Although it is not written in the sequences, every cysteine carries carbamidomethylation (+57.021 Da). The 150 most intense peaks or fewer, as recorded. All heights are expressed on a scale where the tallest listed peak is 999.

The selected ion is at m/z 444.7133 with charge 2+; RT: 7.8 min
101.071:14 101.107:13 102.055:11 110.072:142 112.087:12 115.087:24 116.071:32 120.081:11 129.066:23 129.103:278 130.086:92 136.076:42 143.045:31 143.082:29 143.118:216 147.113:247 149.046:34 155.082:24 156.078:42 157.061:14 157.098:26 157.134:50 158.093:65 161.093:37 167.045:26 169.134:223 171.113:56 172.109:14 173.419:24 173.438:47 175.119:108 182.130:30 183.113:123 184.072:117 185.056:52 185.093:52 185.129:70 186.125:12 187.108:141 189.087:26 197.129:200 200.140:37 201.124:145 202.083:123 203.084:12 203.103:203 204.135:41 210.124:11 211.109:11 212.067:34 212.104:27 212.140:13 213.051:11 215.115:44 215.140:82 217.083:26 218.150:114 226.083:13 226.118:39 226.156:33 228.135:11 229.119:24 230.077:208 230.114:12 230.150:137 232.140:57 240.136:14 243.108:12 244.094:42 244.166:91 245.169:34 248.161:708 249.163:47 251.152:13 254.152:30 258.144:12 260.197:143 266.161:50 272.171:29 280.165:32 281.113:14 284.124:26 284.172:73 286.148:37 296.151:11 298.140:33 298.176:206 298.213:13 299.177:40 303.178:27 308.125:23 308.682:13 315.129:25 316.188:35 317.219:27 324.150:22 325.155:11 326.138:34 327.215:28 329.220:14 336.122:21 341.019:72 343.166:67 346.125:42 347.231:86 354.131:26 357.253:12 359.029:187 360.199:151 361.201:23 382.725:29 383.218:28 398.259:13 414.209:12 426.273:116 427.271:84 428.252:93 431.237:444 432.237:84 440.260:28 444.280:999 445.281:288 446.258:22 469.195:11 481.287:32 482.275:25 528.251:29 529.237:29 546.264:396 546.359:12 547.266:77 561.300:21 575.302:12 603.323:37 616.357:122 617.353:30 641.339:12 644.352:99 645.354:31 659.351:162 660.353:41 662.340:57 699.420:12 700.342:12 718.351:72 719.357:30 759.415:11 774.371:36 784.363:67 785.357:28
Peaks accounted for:
ion	m/z
R-NH3 immonium	112.09
y1-NH3	158.09
y1	175.12
a2	202.08
a2 isotope	203.08
b2-H2O	212.07
b2-NH3	213.05
y2-NH3	215.12
b2	230.08
y2	232.14
int(DAG)	244.09
y3-NH3	286.15
y3	303.18
int(DAGA)	315.13
b3-NH3	326.14
y4	360.20
y4 isotope	361.20
y5-NH3	414.21
y5	431.24
y5 isotope	432.24
y6-H2O	528.25
y6-NH3	529.24
y6	546.26
y6 isotope	547.27
y7-H2O	641.34
y7	659.35
y7 isotope	660.35
y8	774.37
Sequence: NDLDAGAGR - 0.99
Mods: none
Theoretical neutral mass: 887.4097 Da
Error: +2.6 ppm
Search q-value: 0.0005
Peptide ends: one end was not made by the enzyme

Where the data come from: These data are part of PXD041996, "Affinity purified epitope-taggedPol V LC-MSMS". Organism: Arabidopsis thaliana. Sample conditions: strain: T87 cell line; material: cultured cells; genotype: stably expressing 3xFLAG-10xHis-NRPE1 and GFP; extract: anti-FLAG affinity purified Pol V complex; medium: JPL3 medium. The peptides come from proteins digested with trypsin. The spectra come from Q Exactive, and fragmentation was by HCD.